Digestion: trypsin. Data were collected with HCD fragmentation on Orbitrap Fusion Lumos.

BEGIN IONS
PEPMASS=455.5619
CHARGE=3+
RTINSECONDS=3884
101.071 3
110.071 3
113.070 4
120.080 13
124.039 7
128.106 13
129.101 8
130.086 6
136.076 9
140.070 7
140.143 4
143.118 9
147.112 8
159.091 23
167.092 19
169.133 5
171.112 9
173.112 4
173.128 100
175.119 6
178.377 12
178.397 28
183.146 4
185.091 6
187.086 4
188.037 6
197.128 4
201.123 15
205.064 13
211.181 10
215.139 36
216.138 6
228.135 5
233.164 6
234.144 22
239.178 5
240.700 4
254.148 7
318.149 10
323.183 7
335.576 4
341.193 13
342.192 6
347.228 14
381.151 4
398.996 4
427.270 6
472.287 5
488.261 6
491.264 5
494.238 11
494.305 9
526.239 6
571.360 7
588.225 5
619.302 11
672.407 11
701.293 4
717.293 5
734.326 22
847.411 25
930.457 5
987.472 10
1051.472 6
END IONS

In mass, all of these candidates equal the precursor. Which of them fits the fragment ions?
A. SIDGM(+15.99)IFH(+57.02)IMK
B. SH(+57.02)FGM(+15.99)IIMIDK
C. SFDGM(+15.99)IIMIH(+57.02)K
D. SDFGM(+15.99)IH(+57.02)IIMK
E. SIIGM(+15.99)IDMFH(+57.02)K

The answer is E, SIIGM(+15.99)IDMFH(+57.02)K. b and y ions that find a matching peak: 2 for A, 1 for B, 2 for C, 1 for D and 9 for E.

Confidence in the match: probable, 90%
Interpreted peaks:
| m/z | ion |
|---|---|
| 110.071 | imm. H |
| 120.080 | imm. F |
| 129.101 | y1-H2O |
| 130.086 | y1-NH3 |
| 147.112 | y1 |
| 173.128 | a2 |
| 201.123 | b2 |
| 318.149 | int(IGM(+15.99)) |
| 323.183 | y2-H2O |
| 341.193 | y2 |
| 488.261 | y3 |
| 494.238 | y8-CH4SO++ |
| 526.239 | y8++ |
| 588.225 | int(DMFH(+57.02)) |
| 619.302 | y4 |
| 717.293 | y5-NH3 |
| 734.326 | y5 |
| 847.411 | y6 |
| 987.472 | y8-CH4SO |
| 1051.472 | y8 |